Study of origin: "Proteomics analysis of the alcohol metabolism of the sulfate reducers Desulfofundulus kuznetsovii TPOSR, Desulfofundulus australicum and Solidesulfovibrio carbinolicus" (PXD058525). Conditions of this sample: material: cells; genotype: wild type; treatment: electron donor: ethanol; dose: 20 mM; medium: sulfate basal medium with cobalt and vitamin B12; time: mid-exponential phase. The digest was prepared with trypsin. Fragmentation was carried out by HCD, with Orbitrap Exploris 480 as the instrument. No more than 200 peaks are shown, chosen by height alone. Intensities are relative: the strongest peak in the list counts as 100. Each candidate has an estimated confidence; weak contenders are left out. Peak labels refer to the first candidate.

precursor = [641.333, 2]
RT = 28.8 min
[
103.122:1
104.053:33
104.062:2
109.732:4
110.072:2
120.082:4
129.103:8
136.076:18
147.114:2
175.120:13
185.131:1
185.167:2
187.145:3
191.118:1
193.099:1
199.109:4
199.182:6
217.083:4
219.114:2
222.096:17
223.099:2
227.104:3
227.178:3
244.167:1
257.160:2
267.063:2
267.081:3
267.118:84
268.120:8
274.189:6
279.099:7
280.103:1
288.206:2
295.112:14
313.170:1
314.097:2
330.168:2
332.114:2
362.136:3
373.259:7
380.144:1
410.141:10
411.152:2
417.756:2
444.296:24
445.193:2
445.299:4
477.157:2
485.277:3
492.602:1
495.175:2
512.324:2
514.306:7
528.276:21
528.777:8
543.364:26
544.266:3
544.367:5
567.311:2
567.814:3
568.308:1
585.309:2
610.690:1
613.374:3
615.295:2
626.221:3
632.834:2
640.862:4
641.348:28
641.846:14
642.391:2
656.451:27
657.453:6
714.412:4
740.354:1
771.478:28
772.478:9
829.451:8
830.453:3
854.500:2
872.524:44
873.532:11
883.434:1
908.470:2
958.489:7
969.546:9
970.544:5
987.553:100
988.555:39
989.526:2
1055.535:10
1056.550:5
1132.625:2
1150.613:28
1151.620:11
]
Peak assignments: 175.12 = y1; 274.19 = y2; 373.26 = y3; 444.30 = y4; 543.36 = y5; 656.45 = y6; 771.48 = y7; 872.52 = y8; 987.55 = y9; 1150.61 = y10; 295.11 = b2; 410.14 = b3; 626.22 = b5; 257.16 = y2-NH3; 969.55 = y9-H2O; 485.28 = y9-H2O++; 267.12 = a2; 217.08 = int(DT); 279.10 = int(YD); 330.17 = int(TDL); 332.11 = int(DTD); 445.19 = int(DTDL); 495.18 = int(YDTD); 104.05 = immonium M; 136.08 = immonium Y; 268.12 = a2 iso1; 280.10 = int(YD) iso1; 445.30 = y4 iso1; 544.37 = y5 iso1; 657.45 = y6 iso1; 772.48 = y7 iso1; 873.53 = y8 iso1; 970.54 = y9-H2O iso1; 988.56 = y9 iso1; 1151.62 = y10 iso1
Suggested sequence: MYDTDLVAVVR, 0.99
Mods: none
Calculated mass: 1280.6435 Da
Protein match: Type II and III secretion system protein (C3Y92_17055, A0A4P6HNM2)
Position in protein: 103-113